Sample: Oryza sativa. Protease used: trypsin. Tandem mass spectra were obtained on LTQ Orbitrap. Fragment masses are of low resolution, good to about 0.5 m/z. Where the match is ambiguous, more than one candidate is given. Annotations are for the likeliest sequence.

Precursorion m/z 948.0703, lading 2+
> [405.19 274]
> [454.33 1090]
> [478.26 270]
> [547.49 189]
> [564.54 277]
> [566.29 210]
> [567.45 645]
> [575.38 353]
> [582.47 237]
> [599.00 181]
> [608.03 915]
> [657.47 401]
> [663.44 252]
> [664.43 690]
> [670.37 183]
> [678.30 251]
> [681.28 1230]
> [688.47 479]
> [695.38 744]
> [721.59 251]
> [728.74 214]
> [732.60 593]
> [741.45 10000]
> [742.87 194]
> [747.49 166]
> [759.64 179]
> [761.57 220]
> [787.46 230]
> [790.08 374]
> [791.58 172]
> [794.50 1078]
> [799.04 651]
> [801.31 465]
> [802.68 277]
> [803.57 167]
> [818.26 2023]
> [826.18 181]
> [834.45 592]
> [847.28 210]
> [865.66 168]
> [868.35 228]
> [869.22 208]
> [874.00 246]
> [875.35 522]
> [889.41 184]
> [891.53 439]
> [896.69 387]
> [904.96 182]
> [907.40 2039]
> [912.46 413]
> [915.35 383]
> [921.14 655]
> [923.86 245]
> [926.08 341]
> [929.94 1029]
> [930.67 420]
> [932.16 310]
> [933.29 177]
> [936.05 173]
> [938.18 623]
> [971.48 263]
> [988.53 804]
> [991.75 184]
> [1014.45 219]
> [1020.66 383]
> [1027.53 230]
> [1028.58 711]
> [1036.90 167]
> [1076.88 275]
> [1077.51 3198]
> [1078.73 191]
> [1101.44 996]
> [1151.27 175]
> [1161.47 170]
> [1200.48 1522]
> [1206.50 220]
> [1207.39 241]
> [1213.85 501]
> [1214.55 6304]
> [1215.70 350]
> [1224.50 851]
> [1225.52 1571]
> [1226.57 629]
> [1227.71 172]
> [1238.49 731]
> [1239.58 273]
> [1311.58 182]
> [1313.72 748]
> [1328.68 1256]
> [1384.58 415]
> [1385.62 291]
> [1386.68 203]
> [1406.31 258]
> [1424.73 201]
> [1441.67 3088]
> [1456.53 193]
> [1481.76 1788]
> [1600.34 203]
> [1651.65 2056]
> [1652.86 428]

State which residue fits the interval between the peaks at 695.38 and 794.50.
It works out to 99.12, which fits valine (V) (residue mass 99.07).

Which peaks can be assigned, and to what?
454.33 [y4], 695.38 [y6 +QL], 794.50 [y7 +V], 907.40 [y8 +L], 1020.66 [y9 +I], 1077.51 [y10 +G], 1214.55 [y11 +H], 608.03 [y11(2+)], 1313.72 [y12 +V], 657.47 [y12(2+)], 1384.58 [y13 +A], 1481.76 [y14 +P], 741.45 [y14(2+)], 834.45 [y16(2+) +AD], 891.53 [y17(2+) +N], 681.28 [b7], 818.26 [b8 +H], 875.35 [b9 +G], 988.53 [b10 +I], 1101.44 [b11 +L], 1200.48 [b12 +V], 1328.68 [b13 +Q], 1441.67 [b14 +L], 1651.65 [b16 +PL], 678.30 [y6-NH3], 801.31 [b8-NH3], 971.48 [b10-NH3], 1424.73 [b14-NH3], 847.28 [a9], 1215.70 [y11 isotope], 1385.62 [y13 isotope]

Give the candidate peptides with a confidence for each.
LNADPAVHGILVQLPLPK (almost certain)

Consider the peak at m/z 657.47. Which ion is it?
m/z 657.47 = y12(2+); the last 12 residues (VHGILVQLPLPK), charge 2+.

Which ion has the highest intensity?
The peak at m/z 741.45 is y14(2+): the last 14 residues (PAVHGILVQLPLPK), charge 2+.